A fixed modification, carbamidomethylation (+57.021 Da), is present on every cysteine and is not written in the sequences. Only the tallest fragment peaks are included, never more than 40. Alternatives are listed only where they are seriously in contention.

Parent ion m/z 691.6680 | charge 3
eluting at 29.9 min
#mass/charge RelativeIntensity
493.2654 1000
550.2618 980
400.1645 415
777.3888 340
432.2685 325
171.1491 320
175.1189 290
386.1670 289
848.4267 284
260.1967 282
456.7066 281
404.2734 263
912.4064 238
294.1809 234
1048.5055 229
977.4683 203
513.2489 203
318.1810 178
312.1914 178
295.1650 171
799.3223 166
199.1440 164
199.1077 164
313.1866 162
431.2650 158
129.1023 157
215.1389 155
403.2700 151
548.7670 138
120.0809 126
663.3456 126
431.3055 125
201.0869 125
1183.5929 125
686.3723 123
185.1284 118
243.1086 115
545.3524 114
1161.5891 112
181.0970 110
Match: M[Oxidation]PGHM[Oxidation]NVLLAEANIPYDR, fairly high
Molecular formula: C89H141N25O28S2; Calculated monoisotopic mass: 2071.9819 Da; Error: +0.1 ppm; Backbone bonds with an ion: 9 of 17; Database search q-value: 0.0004
Marked peaks:
ion	m/z
y1	175.1189
y4	550.2618
y5	663.3456
y6	777.3888
y7	848.4267
y8	977.4683
y9	1048.5055
y10	1161.5891
b7	799.3223
b7^2	400.1645
b8	912.4064
b8^2	456.7066
b9^2	513.2489
b10^2	548.7670
b2-64	181.0970
internal LA	185.1284
internal AE	201.0869
internal AEAN	386.1670

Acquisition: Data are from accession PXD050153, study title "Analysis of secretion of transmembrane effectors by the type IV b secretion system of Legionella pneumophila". The biological material was derived from Legionella pneumophila. The study asks how transmembrane-domain effectors of Legionella pneumophila are secreted by the type IVb (Dot/Icm) secretion system. Bacterial crude membranes were separated on a sucrose density gradient into 12 fractions, and fractions were analysed by in-gel digestion and LC-MS/MS to profile effector localisation. Some inner membrane samples were urea-extracted before analysis. Protease: trypsin. Mass spectrometer Q Exactive, fragmentation HCD.